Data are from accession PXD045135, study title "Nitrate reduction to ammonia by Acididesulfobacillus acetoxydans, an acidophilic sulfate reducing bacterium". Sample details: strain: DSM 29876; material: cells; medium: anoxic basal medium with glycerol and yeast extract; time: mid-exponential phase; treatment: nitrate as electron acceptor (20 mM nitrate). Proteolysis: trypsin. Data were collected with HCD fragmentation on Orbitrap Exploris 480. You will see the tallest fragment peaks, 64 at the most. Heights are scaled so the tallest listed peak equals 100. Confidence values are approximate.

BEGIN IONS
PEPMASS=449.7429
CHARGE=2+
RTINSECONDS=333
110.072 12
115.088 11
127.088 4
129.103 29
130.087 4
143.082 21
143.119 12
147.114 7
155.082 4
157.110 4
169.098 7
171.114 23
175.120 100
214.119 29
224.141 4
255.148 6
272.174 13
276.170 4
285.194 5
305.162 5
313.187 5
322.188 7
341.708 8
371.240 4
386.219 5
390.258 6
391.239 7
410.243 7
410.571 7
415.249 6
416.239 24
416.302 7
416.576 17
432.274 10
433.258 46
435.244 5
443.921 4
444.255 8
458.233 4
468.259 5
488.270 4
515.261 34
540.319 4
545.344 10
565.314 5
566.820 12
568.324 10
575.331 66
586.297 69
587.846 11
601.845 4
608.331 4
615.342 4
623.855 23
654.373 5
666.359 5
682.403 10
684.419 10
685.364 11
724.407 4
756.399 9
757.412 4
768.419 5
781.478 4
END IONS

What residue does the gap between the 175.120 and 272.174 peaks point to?
Gap: 97.054 | Match: proline (P) | Residue mass: 97.053

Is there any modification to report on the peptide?
Negative.

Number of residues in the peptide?
It contains 10 residues.

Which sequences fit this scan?
#1 AAAVAGGEPR | high, 99%

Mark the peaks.
a2: 115.088
b2: 143.082
y1-H2O: 157.110
y1: 175.120
b3: 214.119
y2-NH3: 255.148
y2: 272.174
a4: 285.194
b4: 313.187
y4: 458.233
y5: 515.261
y6: 586.297
y7: 685.364
y8: 756.399
Looks chimeric with: TPPRVDHEKIR/3 at m/z 449.92, with y3 416.302, y4 545.344, b6 666.359, y5 682.403